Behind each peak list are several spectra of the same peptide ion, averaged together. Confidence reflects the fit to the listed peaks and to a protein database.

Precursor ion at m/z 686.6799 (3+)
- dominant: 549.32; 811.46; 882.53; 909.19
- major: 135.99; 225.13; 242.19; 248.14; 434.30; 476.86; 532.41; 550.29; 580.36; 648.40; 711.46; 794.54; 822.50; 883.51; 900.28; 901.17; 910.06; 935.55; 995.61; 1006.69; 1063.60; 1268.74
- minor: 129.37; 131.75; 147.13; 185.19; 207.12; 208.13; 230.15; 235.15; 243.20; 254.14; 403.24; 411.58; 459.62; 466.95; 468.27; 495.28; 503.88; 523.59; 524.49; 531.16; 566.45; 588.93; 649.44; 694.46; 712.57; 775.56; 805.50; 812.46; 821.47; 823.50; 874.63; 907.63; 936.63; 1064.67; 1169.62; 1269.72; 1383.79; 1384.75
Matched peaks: 147.13 y1, 248.14 y2, 434.30 y4, 549.32 y5, 648.40 y6, 811.46 y7, 882.53 y8, 995.61 y9, 909.19 y16²⁺, 242.19 b2, 495.28 b4, 821.47 b7, 411.58 b7²⁺, 935.55 b8, 468.27 b8²⁺, 1063.60 b9, 532.41 b9²⁺, 588.93 b10²⁺, 230.15 y2-H2O, 225.13 b2-NH3, 550.29 y5 M+1, 649.44 y6 M+1, 812.46 y7 M+1, 883.51 y8 M+1, 936.63 b8 M+1, 1064.67 b9 M+1
Candidates, best first:
#1 IQPRPNDNQLAYVN(+0.98)GETK: very strong
Explained intensity: 59%
Stretches of unproven order: I1-Q2, P3-R4, P5-D7, G15-E16

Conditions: organism=Zea mays. The experiment used HCD for fragmentation. MS2 resolution: low (0.5 m/z tolerance).